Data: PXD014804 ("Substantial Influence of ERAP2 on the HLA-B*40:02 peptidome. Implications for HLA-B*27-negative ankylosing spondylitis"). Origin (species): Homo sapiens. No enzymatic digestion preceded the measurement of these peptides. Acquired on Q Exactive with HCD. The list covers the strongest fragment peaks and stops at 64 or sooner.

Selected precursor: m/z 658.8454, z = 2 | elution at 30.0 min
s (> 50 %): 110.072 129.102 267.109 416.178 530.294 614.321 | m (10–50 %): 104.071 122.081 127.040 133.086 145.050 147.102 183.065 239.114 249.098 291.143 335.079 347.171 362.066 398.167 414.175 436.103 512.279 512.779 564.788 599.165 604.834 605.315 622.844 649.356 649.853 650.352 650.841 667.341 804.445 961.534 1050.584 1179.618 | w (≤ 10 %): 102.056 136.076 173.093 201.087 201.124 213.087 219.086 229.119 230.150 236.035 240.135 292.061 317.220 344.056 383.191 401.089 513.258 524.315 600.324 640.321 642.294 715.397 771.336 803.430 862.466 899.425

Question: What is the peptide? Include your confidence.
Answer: HEFVEEKTKVA
Estimated probability: 99%
Not ruled out: n/a

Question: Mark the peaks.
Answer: y3 +KVA (317.22), y7 (804.45), y9 +FV (1050.58), y10 +E (1179.62), b2 +HE (267.11), b3 +F (414.18), b5 +VE (642.29), b6 +E (771.34), b7 +K (899.43), b9(2+) +TK (564.79), b10(2+) +V (614.32), b2-H2O (249.10), b10-H2O(2+) (605.32), a2 (239.11), Imm-E (102.06), Imm-H (110.07)

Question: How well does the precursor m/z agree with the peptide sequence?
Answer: With a calculated m/z of 658.8459, the error comes to -0.7 ppm.

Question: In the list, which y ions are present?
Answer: y3, y7, y9 and y10.